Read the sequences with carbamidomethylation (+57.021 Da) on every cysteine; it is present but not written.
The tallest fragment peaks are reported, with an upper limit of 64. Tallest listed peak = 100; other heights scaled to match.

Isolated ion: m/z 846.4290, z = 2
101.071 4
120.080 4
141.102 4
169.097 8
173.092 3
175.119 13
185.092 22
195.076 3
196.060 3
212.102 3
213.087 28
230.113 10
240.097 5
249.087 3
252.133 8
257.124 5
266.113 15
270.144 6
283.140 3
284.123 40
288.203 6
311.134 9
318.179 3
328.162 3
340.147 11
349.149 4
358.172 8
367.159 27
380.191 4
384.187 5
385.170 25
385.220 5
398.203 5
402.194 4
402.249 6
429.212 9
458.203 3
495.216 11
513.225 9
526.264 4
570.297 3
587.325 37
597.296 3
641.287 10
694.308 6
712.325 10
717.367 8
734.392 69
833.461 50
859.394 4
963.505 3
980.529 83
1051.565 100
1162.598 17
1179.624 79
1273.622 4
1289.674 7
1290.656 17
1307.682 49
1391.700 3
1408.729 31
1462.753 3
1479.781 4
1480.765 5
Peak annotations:
- 175.12: y1
- 288.20: y2
- 402.25: y3
- 587.33: y5
- 734.39: y6
- 833.46: y7
- 980.53: y8
- 1051.57: y9
- 1179.62: y10
- 1307.68: y11
- 1408.73: y12
- 213.09: b2
- 284.12: b3
- 385.17: b4
- 513.23: b5
- 641.29: b6
- 712.33: b7
- 859.39: b8
- 385.22: y3-NH3
- 570.30: y5-NH3
- 717.37: y6-NH3
- 963.51: y8-NH3
- 1162.60: y10-NH3
- 1290.66: y11-NH3
- 1391.70: y12-NH3
- 1462.75: y13-NH3
- 195.08: b2-H2O
- 266.11: b3-H2O
- 367.16: b4-H2O
- 495.22: b5-H2O
- 694.31: b7-H2O
- 185.09: a2
- 141.10: internal PA-CO
- 169.10: internal PA
- 173.09: internal AT
- 212.10: internal TQ-H2O
- 230.11: internal TQ
- 252.13: internal PAT-H2O
- 257.12: internal QQ
- 270.14: internal PAT
- 318.18: internal AFV
- 328.16: internal QQA
- 358.17: internal TQQ
- 398.20: internal PATQ
- 526.26: internal PATQQ
- 597.30: internal PATQQA
- 101.07: Q immonium
- 120.08: F immonium
Matches:
#1 DPATQQAFVFGQNLR	0.99
Mods: none
Formula: C75H114N22O23
Explained intensity: 91%
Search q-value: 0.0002

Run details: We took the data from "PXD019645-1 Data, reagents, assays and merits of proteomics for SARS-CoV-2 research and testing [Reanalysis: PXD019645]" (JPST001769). Cell line proteomes, likely fractionated for deep coverage and in part stable isotope labelled; LC-MS/MS on Orbitrap Fusion Lumos; reprocessed with MaxQuant. The proteins underwent trypsin digestion. The mass spectrometer used for acquisition was Orbitrap Fusion Lumos.